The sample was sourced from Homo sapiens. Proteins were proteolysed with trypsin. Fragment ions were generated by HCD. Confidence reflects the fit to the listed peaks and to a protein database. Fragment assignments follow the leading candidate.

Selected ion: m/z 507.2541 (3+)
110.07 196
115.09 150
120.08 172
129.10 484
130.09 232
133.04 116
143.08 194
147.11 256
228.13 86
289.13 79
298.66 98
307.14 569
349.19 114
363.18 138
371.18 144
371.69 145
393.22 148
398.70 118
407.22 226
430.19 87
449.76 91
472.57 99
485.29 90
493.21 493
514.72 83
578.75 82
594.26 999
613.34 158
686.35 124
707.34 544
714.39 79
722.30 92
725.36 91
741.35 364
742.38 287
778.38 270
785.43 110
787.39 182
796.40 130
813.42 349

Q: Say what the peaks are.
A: 129.10 -> y1-H2O+, 130.09 -> y1-NH3+, 133.04 -> Imm-C(cam), 147.11 -> y1+, 289.13 -> y2-H2O+, 298.66 -> b5-NH3++, 307.14 -> y2+, 363.18 -> b6-NH3++, 371.69 -> b6++, 398.70 -> b7-NH3++, 407.22 -> b7++, 485.29 -> b4+, 493.21 -> y4+, 594.26 -> y5+, 613.34 -> b5+, 707.34 -> y6+, 714.39 -> a6+, 725.36 -> b6-NH3+, 742.38 -> b6+, 778.38 -> y7+, 785.43 -> a7+, 796.40 -> b7-NH3+, 813.42 -> b7+

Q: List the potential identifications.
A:
1. KRAEQEALTGEC[Carbamidomethyl]K, confident, 99%

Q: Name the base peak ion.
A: The ion y5+ gives the peak at m/z 594.26; it corresponds to the last 5 residues (TGECK), charge 1+.

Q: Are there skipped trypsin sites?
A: Number missed: 2, directly after K1 and R2.

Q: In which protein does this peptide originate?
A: Cyclic AMP-dependent transcription factor ATF-4 (ATF4, P18848), residues 299 to 311.